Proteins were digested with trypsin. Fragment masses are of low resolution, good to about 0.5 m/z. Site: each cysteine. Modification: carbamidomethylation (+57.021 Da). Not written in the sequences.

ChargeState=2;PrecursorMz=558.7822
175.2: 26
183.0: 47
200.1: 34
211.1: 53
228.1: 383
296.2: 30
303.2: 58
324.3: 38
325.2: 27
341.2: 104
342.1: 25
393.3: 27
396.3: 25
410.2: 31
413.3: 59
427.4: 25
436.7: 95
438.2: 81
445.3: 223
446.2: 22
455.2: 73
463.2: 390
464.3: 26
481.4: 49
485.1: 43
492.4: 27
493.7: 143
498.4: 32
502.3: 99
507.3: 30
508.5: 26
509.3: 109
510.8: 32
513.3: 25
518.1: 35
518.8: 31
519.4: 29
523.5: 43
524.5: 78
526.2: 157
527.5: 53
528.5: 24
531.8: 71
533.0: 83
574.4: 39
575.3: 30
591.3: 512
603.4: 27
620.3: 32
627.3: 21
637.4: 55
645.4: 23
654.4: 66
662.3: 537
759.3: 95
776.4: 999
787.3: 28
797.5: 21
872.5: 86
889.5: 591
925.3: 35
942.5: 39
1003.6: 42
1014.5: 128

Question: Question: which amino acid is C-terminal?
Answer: Arginine (R)

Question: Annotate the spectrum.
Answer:
| m/z | ion |
|---|---|
| 175.2 | y1 |
| 303.2 | y2 |
| 463.2 | y3 |
| 591.3 | y4 |
| 662.3 | y5 |
| 776.4 | y6 |
| 889.5 | y7 |
| 1003.6 | y8 |
| 502.3 | y8^2+ |
| 228.1 | b2 |
| 341.2 | b3 |
| 455.2 | b4 |
| 654.4 | b6 |
| 942.5 | b8 |
| 759.3 | y6-NH3 |
| 872.5 | y7-NH3 |
| 211.1 | b2-NH3 |
| 324.3 | b3-NH3 |
| 438.2 | b4-NH3 |
| 509.3 | b5-NH3 |
| 637.4 | b6-NH3 |
| 200.1 | a2 |
| 445.3 | y3-H2O or y7^2+ |
| 464.3 | y3 isotope |

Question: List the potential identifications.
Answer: INLNAQCQR
Confidence: 99%

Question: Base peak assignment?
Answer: Identity of m/z 776.4: y6 - the last 6 residues (NAQCQR), charge 1+.